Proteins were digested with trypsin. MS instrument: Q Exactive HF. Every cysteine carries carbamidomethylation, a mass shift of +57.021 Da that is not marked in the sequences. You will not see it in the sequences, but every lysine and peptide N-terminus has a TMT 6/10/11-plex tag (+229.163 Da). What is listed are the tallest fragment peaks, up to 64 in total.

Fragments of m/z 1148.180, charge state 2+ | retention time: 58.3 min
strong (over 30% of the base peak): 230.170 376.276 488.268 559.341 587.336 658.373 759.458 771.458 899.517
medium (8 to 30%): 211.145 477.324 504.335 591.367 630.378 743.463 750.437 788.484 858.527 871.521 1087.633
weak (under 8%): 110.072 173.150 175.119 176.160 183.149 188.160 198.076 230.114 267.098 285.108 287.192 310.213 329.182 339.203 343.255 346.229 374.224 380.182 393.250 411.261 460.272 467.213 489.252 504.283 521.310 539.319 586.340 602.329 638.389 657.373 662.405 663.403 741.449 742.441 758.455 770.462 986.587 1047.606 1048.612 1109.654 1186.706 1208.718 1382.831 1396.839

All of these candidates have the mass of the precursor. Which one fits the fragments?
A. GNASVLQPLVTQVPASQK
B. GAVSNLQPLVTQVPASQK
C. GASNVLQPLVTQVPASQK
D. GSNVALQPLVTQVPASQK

Candidate D. Looking at matched b and y ions, we get 16 for A, 16 for B, 16 for C and 19 for D.

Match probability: 99%
Peak annotations:
759.458: y5
658.373: b5
230.170: intact tag
899.517: b7
771.458: b6
587.336: b4
376.276: y1
488.268: b3
559.341: a4
591.367: y3
858.527: y6
630.378: a5
871.521: a7
504.335: y2
743.463: a6
211.145: int. PL
1087.633: y8
310.213: int. PLV
1396.839: y11
460.272: a3
1109.654: b9
374.224: b2
539.319: int. PLVTQ
183.149: int. PL-CO
230.114: int. TQ
329.182: int. VTQ
662.405: y4
638.389: int. PLVTQV
741.449: y5-H2O
287.192: b1
339.203: int. LQP
1208.718: b10
346.229: a2
986.587: y7
411.261: int. PLVT
1186.706: y9